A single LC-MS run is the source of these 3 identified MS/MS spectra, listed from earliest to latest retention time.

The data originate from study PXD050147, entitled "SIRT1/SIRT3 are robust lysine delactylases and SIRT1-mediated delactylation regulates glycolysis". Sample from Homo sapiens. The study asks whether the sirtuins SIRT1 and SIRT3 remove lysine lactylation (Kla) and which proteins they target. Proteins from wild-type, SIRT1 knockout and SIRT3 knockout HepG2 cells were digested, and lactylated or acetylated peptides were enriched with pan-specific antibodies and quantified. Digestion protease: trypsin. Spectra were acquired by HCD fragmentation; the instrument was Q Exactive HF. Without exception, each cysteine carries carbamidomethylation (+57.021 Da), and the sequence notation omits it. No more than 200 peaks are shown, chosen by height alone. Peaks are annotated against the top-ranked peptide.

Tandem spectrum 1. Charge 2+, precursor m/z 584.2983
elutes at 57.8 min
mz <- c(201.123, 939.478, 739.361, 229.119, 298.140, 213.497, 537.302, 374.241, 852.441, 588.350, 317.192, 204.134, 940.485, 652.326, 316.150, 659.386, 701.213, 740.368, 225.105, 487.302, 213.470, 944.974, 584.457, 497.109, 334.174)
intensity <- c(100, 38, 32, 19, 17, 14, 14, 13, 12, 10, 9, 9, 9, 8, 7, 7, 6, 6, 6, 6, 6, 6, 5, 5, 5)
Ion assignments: 204.13 -> y2; 374.24 -> y3; 537.30 -> y4; 652.33 -> y5; 739.36 -> y6; 852.44 -> y7; 939.48 -> y8; 229.12 -> b2; 316.15 -> b3; 298.14 -> b3-H2O; 201.12 -> a2; 334.17 -> YK[Acetyl] internal; 740.37 -> y6 13C; 940.49 -> y8 13C
Top candidate: DISLSDYK[Acetyl]GK (confident, 99%)
PTMs: acetylation on K8
Molecular formula: C51H82N12O19
From protein: Peroxiredoxin-1 (PRDX1, Q06830)
Residues: 28-37
Taxon: Homo sapiens
Residues the ladder does not order: D1-I2, G9-K10

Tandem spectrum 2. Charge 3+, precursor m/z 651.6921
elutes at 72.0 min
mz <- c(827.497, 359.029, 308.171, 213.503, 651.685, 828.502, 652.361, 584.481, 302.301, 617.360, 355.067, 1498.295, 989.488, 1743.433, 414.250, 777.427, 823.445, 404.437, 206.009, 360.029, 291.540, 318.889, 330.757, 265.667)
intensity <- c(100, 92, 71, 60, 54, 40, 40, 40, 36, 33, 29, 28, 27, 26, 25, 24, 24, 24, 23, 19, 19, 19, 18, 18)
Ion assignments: 617.36 -> y5; 827.50 -> y7; 414.25 -> y7(2+); 823.45 -> y14(2+); 308.17 -> b2; 777.43 -> b6; 989.49 -> b8; 651.69 -> precursor(3+); 828.50 -> y7 13C
Top candidate: K[Acetyl]HLEINPDHPIVETLR (fairly confident, 90%)
PTMs: acetylation on K1
Molecular formula: C87H141N25O26
From protein: Heat shock protein HSP 90-beta (HSP90AB1, P08238)
Residues: 624-639
Taxon: Homo sapiens
Residues the ladder does not order: K1-H2, L3-N6, P7-D8, P10-I11, V12-R16

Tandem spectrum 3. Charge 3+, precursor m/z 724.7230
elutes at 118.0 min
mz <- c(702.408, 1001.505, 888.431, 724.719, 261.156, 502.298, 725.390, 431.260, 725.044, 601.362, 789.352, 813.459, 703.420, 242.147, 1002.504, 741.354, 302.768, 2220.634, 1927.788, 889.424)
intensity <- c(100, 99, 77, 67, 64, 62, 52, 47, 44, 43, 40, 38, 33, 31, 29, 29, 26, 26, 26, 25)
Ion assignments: 261.16 -> y2; 431.26 -> y3; 502.30 -> y4; 601.36 -> y5; 702.41 -> y6; 741.35 -> b6; 888.43 -> b7; 1001.51 -> b8; 813.46 -> y7-NH3; 724.72 -> precursor(3+); 242.15 -> LQ internal; 1002.50 -> b8 13C
Top candidate: VLDFEHFLPMLQTVAK[Acetyl]NK (fairly confident, 90%)
PTMs: acetylation on K16
Molecular formula: C101H158N24O27S
From protein: Myosin light polypeptide 6 (MYL6, P60660)
Residues: 64-81
Taxon: Homo sapiens
Residues the ladder does not order: V1-H6, P9-Q12, N17-K18